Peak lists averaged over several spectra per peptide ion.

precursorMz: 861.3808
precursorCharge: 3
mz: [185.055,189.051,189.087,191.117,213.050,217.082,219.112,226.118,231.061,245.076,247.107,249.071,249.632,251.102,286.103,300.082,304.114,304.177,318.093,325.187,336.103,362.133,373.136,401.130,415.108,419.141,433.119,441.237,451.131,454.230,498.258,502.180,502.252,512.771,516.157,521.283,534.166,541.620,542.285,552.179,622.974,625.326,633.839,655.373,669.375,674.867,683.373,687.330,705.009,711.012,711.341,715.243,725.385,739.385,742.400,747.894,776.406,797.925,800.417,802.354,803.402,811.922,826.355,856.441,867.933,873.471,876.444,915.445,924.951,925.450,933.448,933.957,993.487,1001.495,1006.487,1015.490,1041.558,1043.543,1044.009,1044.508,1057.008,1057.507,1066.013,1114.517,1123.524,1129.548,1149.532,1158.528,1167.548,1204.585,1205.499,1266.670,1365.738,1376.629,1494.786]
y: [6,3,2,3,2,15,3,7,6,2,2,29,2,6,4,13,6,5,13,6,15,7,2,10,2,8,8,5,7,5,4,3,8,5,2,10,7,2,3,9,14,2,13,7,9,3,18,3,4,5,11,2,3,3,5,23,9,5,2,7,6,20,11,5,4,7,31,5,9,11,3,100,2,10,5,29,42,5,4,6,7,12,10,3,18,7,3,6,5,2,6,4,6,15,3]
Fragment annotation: 231.061 = y(2)-18; 249.071 = y(2); 286.103 = internal TDS-18; 304.114 = internal TDS; 304.177 = b(2); 318.093 = y(3)-18; 325.187 = internal PQV; 336.103 = y(3); 373.136 = internal GAED; 419.141 = internal TDSD; 433.119 = y(4)-18; 441.237 = b(3); 451.131 = y(4); 454.230 = internal PQVE; 512.771 = b(9)-18^2; 534.166 = y(5)-18; 542.285 = b(4); 552.179 = y(5); 625.326 = b(11)-18^2; 655.373 = b(5); 674.867 = b(12)-18^2; 715.243 = y(6); 739.385 = b(13)-18^2; 742.400 = b(6); 803.402 = b(15)-18^2; 856.441 = b(8); 867.933 = b(16)-18^2; 925.450 = b(17)-18^2; 1057.507 = b(19)-18^2; 1158.528 = b(21)-18^2; 1167.548 = b(21)^2
Likeliest peptide: RFHTLSGGK[Carboxymethyl]PQVEGAEDYTDSDD
Reliability: firm, 99%
Matched intensity: 26%
Backbone bonds with an ion: 11 of 22
Protein: Macrodomain Ori protein (maoP, P0ADN2)
Location: 90-112

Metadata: Origin (species): Escherichia coli. Fragmentation mode: HCD.